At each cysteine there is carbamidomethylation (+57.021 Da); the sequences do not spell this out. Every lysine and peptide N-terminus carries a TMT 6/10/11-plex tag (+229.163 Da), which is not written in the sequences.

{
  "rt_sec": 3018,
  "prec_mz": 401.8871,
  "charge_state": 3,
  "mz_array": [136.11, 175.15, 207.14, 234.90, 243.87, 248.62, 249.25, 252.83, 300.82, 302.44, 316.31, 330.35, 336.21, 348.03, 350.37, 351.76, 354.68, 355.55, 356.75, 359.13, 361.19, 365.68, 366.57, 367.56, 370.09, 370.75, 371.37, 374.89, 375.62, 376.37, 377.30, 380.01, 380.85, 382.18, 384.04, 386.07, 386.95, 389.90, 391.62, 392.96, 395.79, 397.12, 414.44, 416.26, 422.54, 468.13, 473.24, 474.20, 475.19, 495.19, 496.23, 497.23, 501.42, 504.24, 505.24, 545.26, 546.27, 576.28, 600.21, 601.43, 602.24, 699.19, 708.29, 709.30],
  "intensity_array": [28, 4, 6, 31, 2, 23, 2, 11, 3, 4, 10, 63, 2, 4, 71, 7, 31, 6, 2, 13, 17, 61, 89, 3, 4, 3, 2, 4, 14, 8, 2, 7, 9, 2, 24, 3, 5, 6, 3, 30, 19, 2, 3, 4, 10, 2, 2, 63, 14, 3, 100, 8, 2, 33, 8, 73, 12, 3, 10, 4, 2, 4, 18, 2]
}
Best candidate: EHYALWR (very high, 99%)
PTMs: only the fixed ones
Molecular formula: C54[13C]4H83N14[15N]O13
Error: -0.4 ppm
Bond coverage: 6 of 6
Protein: Alpha-1,3-mannosyl-glycoprotein 2-beta-N-acetylglucosaminyltransferase (Mgat1, P27808)
Taxon: Mus musculus
Observed mass: 1202.639 Da
Identified fragments: 496.23: b(2); 545.26: y(4); 474.20: y(3); 330.35: b(3)^2; 365.68: b(4)^2; 354.68: y(5)^2; 136.11: Imm-Y; 248.62: b(2)^2; 395.79: prec-H2O^3; 708.29: y(5); 361.19: y(2); 475.19: y(3) isotope; 359.13: b(1); 546.27: y(4) isotope; 497.23: b(2) isotope; 175.15: y(1); 709.30: y(5) isotope

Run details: Sample species: Mus musculus. The digestion used trypsin. Fragmentation was carried out by CID. Expect fragment mass errors of up to 0.5 m/z.